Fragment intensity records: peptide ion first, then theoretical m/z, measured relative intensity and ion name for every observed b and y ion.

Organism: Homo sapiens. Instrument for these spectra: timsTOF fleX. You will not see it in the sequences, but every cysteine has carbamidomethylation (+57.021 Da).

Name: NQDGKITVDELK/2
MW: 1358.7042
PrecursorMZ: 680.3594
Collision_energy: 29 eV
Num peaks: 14
389.239 859 y3
415.157 941 b4
504.266 743 y4
603.335 569 y5
656.336 476 b6
704.383 593 y6
757.384 732 b7
817.467 383 y7
945.562 999 y8
971.479 244 b9
1002.583 662 y9
1100.522 325 b10
1117.610 953 y10
1213.606 128 b11

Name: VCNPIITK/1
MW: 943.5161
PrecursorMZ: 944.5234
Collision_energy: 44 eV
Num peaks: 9
361.245 320 y3
374.149 834 b3
471.202 621 b4
571.381 650 y5
584.286 727 b5
685.424 650 y6
697.370 999 b6
798.418 601 b7
845.455 553 y7

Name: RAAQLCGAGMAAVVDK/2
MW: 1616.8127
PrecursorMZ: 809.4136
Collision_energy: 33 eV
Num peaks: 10
262.140 704 y2
361.208 742 y3
460.277 380 y4
531.314 999 y5
540.325 247 b5
602.351 856 y6
885.436 457 b9
1016.476 504 b10
1158.551 171 b12
1356.688 780 b14

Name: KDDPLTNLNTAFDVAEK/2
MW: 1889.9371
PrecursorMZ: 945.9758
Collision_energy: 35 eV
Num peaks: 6
446.261 724 y4
784.384 680 b7
880.441 463 y8
897.468 912 b8
1011.511 999 b9
1107.568 333 y10

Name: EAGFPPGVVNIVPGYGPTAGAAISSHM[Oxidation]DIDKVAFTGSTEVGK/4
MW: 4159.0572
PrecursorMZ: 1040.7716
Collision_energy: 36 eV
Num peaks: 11
405.177 371 b4
677.346 409 y7
755.372 227 b8
778.394 999 y8
854.441 560 b9
968.484 197 b10
996.500 257 y10
1140.562 439 y22(2+)
1169.073 257 y23(2+)
1180.636 227 b12
1223.663 348 y12

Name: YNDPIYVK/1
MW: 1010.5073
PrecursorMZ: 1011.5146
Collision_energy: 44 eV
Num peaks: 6
393.140 337 b3
522.329 475 y4
603.277 387 b5
619.381 899 y5
734.408 999 y6
766.341 937 b6

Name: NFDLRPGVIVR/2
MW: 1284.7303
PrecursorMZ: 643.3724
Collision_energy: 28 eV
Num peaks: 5
640.414 999 y6
796.515 494 y7
899.473 252 b8
1012.557 778 b9
1111.626 242 b10

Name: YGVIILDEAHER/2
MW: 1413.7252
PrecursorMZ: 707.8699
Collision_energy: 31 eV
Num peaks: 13
304.162 909 y2
320.160 887 b3
433.245 954 b4
441.220 573 y3
512.258 876 y4
546.329 561 b5
641.300 168 y5
659.413 763 b6
756.327 898 y6
869.411 999 y7
903.482 427 b8
982.495 831 y8
1095.579 898 y9

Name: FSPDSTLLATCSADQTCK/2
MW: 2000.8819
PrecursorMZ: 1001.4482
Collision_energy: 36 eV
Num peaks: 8
408.191 999 y3
651.277 470 y5
809.346 376 y7
861.435 854 b8
932.472 811 b9
969.376 203 y8
1033.520 507 b10
1351.620 65 b13